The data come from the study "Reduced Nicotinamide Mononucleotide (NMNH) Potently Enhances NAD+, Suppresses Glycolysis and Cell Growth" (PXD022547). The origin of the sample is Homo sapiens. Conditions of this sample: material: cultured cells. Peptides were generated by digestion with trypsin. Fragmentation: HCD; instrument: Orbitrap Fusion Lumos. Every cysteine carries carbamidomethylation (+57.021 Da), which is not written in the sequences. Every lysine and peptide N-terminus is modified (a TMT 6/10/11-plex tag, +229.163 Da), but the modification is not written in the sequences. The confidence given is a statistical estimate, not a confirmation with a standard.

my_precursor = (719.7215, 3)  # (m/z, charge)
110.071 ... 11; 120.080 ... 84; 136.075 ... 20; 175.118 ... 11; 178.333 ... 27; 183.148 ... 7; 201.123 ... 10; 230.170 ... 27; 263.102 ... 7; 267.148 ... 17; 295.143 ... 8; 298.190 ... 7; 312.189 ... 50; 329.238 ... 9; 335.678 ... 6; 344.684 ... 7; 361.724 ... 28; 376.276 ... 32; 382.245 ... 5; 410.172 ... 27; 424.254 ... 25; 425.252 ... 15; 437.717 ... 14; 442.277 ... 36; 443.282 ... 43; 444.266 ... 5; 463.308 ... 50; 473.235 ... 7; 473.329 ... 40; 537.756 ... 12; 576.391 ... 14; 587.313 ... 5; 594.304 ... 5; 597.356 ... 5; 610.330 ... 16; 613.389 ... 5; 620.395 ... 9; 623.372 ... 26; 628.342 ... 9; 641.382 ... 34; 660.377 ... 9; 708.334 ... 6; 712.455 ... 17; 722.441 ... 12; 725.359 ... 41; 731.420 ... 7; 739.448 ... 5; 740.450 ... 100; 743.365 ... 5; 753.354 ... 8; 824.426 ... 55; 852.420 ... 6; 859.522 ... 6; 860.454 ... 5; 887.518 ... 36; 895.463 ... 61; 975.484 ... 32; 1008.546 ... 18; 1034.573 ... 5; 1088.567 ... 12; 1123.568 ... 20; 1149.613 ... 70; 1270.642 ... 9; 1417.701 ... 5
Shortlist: unassigned